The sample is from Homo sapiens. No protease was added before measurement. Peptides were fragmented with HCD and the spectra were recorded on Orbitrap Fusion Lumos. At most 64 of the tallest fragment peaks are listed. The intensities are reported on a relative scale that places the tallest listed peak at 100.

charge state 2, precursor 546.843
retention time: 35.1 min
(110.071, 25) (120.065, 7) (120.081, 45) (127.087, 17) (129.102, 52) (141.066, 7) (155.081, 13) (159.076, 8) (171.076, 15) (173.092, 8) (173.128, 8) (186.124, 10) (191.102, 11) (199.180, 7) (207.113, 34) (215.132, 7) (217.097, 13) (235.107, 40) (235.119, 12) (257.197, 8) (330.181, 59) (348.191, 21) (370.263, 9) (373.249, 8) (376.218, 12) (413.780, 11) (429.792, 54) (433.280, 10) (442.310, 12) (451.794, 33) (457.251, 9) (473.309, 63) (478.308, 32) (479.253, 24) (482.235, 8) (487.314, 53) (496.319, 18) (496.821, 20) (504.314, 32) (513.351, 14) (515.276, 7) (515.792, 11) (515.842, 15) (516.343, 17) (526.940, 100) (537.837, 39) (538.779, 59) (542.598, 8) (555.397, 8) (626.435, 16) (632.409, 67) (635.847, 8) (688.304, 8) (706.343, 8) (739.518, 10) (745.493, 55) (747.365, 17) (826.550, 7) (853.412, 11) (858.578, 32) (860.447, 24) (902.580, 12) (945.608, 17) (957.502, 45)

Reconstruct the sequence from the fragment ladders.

The neutral mass is 1091.671 Da for the 2+ precursor at m/z 546.843.

y series, read from the C-terminus, starting from water plus a proton (19.018):
y1 120.065: +101.047 = T
y2 191.102: +71.037 = A
y4 376.218: +185.116 = a gap (could be G + K, in either order)
y5 504.314: +128.096 = K
y6 632.409: +128.095 = K
y7 745.493: +113.084 = L/I
y8 858.578: +113.085 = L/I
y9 945.608: +87.030 = S
Step from the final y ion to the whole peptide (MH+): 147.07 = F

Reading the b ions from the N-terminus, with a proton (1.007) as the start:
b2 235.107: +234.100 = a gap (could be A + Y, or F + S, or H + P, in either order)
b3 348.191: +113.084 = L/I
b? 902.580: +554.389 = a gap, left open
Subtracting water and the last b ion from MH+: 172.09 = a gap (could be A + T, in either order)

Reading, N- to C-terminus: FSLLKK[gap 185.116]AT (unresolved stretches are given as masses). L is written for L/I.

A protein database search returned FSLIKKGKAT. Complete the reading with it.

The gap of 185.116 is GK, calculated 185.116.
Total: 1091.670 Da calculated, 1091.671 Da from the precursor.

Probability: 0.99
Peak annotations: {"y1+": 120.065, "y2+": 191.102, "y4+": 376.218, "y5+": 504.314, "y6+": 632.409, "y7+": 745.493, "y7++": 373.249, "y8+": 858.578, "y8++": 429.792, "y9+": 945.608, "y9++": 473.309, "b2+": 235.107, "b3+": 348.191, "b8+": 902.580, "b8++": 451.794, "b9++": 487.314, "y2-H2O+": 173.092, "b2-H2O+": 217.097, "b3-H2O+": 330.181, "b9-H2O++": 478.308, "a2+": 207.113, "p-H2O++": 537.837, "internal KG": 186.124, "internal KK": 257.197, "internal KKGK": 442.310, "F immonium": 120.081}